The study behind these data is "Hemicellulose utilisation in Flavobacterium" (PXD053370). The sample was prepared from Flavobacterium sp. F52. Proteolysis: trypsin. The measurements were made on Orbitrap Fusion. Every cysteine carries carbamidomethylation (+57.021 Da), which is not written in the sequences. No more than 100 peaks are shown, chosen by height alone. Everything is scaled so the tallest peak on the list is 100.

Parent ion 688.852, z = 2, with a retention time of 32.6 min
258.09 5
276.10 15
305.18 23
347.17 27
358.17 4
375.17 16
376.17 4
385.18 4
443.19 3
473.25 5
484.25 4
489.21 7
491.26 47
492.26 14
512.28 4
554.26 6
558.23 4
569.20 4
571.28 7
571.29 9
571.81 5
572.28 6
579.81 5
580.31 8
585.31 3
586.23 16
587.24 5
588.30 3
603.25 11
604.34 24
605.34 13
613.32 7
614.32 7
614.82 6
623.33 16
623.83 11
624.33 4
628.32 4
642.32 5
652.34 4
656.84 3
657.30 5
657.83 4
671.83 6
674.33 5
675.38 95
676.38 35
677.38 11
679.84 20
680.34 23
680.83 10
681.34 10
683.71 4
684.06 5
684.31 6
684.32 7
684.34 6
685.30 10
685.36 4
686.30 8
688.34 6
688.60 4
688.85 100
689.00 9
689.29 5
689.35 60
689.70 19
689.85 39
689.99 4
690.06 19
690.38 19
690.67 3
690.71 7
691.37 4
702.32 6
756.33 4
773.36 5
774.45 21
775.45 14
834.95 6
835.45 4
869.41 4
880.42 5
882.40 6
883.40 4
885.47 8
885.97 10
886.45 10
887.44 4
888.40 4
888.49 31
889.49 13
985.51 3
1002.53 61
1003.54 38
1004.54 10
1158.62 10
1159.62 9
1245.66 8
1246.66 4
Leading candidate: MSGVNNVALWTGK (near certain)
Modified residues: none | Chemical formula: C60H97N17O18S | Cleavages seen: 10 of 12 | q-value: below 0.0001 | Neutral mass: 1375.689 Da
Peak identities: 305.18 = y3 | 491.26 = y4 | 604.34 = y5 | 675.38 = y6 | 774.45 = y7 | 888.49 = y8 | 1002.53 = y9 | 1158.62 = y11 | 579.81 = y11++ | 1245.66 = y12 | 623.33 = y12++ | 276.10 = b3 | 375.17 = b4 | 489.21 = b5 | 603.25 = b6 | 702.32 = b7 | 773.36 = b8 | 473.25 = y4-H2O | 985.51 = y9-NH3 | 571.29 = y11-NH3++ | 614.32 = y12-H2O++ | 258.09 = b3-H2O | 586.23 = b6-NH3 | 684.31 = b7-H2O | 685.30 = b7-NH3 | 756.33 = b8-NH3 | 869.41 = b9-NH3 | 347.17 = a4 | 674.33 = a7 | 679.84 = prec-H2O++ | 680.34 = prec-NH3++ | 688.85 = prec++ | 358.17 = int. SGVN | 385.18 = int. GVNN | 376.17 = b4 13C | 492.26 = y4 13C | 605.34 = y5 13C | 614.82 = y12-H2O++ 13C | 623.83 = y12++ 13C | 624.33 = y12++ 13C2 | 676.38 = y6 13C | 677.38 = y6 13C2 | 686.30 = b7-NH3 13C | 689.35 = prec++ 13C | 689.85 = prec++ 13C2 | 775.45 = y7 13C | 889.49 = y8 13C | 1003.54 = y9 13C | 1004.54 = y9 13C2 | 1159.62 = y11 13C | 1246.66 = y12 13C